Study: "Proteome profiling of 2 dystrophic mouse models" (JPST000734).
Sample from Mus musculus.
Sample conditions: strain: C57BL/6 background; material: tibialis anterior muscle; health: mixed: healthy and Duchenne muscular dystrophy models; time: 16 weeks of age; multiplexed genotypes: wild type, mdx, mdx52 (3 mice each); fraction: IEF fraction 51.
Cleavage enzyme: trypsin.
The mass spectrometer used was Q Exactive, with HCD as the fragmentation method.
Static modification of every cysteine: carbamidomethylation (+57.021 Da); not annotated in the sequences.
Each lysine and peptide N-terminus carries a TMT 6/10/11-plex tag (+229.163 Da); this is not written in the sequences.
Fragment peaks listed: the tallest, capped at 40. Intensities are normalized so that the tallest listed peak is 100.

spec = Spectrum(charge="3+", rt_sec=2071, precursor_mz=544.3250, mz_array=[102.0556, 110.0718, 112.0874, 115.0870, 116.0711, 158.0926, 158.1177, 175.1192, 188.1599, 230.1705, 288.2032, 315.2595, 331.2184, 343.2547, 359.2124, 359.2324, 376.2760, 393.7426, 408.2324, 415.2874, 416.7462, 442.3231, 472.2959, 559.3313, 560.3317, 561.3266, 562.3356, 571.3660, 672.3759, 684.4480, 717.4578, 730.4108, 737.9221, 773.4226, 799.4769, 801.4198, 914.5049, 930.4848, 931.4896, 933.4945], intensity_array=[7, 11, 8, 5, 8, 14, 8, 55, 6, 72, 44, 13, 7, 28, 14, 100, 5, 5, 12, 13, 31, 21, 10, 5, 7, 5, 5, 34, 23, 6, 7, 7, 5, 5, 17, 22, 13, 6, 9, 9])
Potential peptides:
1. LVEIDN[Deamidated]GKQR, probability 0.99
Mods: deamidation on N6; Formula: C65[13C]8H125N17[15N]2O22; Intensity explained: 67%; Backbone bonds with an ion: 7 of 9; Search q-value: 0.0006; Protein match: Prelamin-A/C (Lmna, P48678); Position in protein: 226-235; Neutral mass: 1629.953 Da; Order taken from the database: G7-Q9
Fragment assignments: imm(E) = 102.0556 | imm(R-17) = 112.0874 | y1-17 = 158.0926 | y1 = 175.1192 | tag ion = 230.1705 | a1 = 315.2595 | b1 = 343.2547 | y4(2+) = 359.2324 | y5-17(2+) = 408.2324 | int(GK) = 415.2874 | y5(2+) = 416.7462 | b2 = 442.3231 | b3 = 571.3660 | b4 = 684.4480 | y4 = 717.4578 | b5 = 799.4769 | b6 = 914.5049 | y6-17 = 930.4848